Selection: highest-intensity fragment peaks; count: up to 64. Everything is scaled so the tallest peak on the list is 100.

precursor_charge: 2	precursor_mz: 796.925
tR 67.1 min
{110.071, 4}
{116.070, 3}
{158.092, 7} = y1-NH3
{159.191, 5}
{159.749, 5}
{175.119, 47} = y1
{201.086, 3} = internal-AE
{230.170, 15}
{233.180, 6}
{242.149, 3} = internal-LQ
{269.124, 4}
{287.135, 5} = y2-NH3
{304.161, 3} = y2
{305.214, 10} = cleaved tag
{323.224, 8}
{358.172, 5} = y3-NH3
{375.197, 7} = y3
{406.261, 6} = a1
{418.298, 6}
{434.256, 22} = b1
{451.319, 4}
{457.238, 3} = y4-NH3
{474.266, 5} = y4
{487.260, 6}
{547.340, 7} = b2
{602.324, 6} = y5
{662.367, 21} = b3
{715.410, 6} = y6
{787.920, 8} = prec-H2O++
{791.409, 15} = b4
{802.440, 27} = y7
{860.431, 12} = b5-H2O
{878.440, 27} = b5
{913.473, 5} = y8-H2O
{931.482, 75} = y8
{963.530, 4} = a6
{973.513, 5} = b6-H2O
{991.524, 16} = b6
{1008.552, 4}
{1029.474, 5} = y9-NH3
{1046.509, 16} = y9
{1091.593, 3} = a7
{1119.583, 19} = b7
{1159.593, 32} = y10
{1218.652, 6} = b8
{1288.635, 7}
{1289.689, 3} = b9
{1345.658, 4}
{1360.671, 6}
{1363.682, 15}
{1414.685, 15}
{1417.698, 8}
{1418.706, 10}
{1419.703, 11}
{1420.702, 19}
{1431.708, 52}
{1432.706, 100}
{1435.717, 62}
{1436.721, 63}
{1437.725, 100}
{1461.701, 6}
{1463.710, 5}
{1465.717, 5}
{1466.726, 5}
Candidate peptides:
* [TMTpro]-ELDESLQVAER - 99%
Elemental formula: C61[13C]7H114N16[15N]2O25; Calculated mass: 1591.8378 Da; Intensity explained: 44%; Protein match: Clusterin (CLU, P10909); Location: 326-336; Precursor neutral mass: 1591.835 Da; Stretches of unproven order: none

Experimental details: Sample: Homo sapiens. The protease here was trypsin. MS2 spectra: HCD, acquired on Orbitrap Exploris 480.